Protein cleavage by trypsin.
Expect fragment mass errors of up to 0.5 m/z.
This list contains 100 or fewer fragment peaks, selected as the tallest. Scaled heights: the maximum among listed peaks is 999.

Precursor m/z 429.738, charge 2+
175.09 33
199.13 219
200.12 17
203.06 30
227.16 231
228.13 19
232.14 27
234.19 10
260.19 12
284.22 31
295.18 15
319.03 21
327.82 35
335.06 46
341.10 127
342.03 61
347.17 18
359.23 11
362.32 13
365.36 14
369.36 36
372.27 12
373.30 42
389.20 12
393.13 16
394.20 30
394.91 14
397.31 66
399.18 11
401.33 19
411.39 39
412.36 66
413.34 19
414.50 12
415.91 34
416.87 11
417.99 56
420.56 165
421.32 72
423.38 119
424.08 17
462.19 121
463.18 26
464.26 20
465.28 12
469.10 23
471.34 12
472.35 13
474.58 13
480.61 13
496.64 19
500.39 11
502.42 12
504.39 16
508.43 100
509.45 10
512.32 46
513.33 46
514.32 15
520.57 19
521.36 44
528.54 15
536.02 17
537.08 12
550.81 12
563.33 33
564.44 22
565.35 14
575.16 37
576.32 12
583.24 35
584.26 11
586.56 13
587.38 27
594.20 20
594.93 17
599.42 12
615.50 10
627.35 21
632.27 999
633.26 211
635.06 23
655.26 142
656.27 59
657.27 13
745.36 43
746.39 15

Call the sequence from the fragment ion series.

From precursor m/z 429.738 and charge 2+, the neutral mass comes to 857.461 Da.

y ladder from the C-terminus, baseline water + proton = 19.018:
y1 175.09: +156.07 = R
y2 232.14: +57.05 = G
y4 462.19: +230.05 = a gap that fits D + D, or E + T, or M + V (order open)
y6 632.27: +170.08 = a gap that fits A + V, or G + L/I (order open)
y7 745.36: +113.09 = L/I
Gap from the last y ion to MH+: 113.11 = L/I

b series, N-terminal end first, starting from the mass of a proton (1.007):
b2 227.16: +226.15 = a gap that fits E + P, or L/I + L/I (order open)
b3 284.22: +57.06 = G
b4 397.31: +113.09 = L/I
b5 512.32: +115.01 = D
b6 627.35: +115.03 = D
Mass difference, last b ion to MH+ minus H2O: 213.11 = a gap that fits G + R, or N + V (order open)

Matched to ILGIDDGR, 857.461 Da calc. The masses do not tell L from I, so that choice is not read from the ladders.

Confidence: very high
Fragment assignments:
y1	175.09
a2	199.13
b2	227.16
y2	232.14
b3	284.22
b4	397.31
prec-H2O^2	420.56
y4	462.19
y4 isotope	463.18
b5	512.32
b6	627.35
y6	632.27
y6 isotope	633.26
y7	745.36
y7 isotope	746.39